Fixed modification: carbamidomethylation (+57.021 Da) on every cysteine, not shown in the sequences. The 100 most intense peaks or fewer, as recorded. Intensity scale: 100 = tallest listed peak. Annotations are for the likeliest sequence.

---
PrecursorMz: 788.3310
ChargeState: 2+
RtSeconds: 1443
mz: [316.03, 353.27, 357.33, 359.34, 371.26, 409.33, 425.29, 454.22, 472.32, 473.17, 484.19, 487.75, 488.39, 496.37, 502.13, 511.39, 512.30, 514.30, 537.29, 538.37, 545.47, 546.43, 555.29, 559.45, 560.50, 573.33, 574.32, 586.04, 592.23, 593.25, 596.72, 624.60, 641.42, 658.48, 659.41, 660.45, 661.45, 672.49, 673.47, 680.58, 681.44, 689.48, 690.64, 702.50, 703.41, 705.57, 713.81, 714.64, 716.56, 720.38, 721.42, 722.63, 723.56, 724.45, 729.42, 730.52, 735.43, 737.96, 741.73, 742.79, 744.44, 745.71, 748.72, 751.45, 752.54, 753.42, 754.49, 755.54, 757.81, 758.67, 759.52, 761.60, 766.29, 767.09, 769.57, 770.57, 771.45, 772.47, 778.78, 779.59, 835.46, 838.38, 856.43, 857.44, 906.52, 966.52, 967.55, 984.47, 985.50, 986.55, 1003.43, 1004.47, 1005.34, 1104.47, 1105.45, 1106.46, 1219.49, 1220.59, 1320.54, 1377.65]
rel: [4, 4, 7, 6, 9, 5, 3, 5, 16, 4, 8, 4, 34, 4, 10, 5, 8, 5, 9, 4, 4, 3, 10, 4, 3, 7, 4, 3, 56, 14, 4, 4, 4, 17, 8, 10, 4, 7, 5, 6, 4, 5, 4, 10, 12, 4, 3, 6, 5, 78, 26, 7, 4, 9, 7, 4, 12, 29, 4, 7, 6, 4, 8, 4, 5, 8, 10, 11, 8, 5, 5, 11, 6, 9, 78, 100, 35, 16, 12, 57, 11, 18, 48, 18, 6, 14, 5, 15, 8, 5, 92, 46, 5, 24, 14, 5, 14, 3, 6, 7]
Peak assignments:
  592.23 y4
  720.38 y5
  835.46 y6
  906.52 y7
  1003.43 y8
  1104.47 y9
  1219.49 y10
  1320.54 y11
  1377.65 y12
  737.96 y13^2+
  357.33 b4
  472.32 b5
  573.33 b6
  856.43 b9
  984.47 b10
  454.22 b5-18
  555.29 b6-18
  838.38 b9-18
  966.52 b10-18
  779.59 prec-18^2+
  473.17 b5 isotope
  593.25 y4 isotope
  721.42 y5 isotope
  857.44 b9 isotope
  1004.47 y8 isotope
  1105.45 y9 isotope
  1220.59 y10 isotope
Suggested sequence: TPGTDTPADQPCCR [99%]
Theoretical neutral mass: 1574.6453 Da | Species: Mus musculus | Measured neutral mass: 1574.647 Da | Residues whose order the peaks leave open: P11-R14

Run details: The sample material stems from Mus musculus. Proteolysis was carried out with trypsin. Fragment spectra were generated by CID and measured on LTQ Orbitrap. MS2 resolution: low (0.5 m/z tolerance).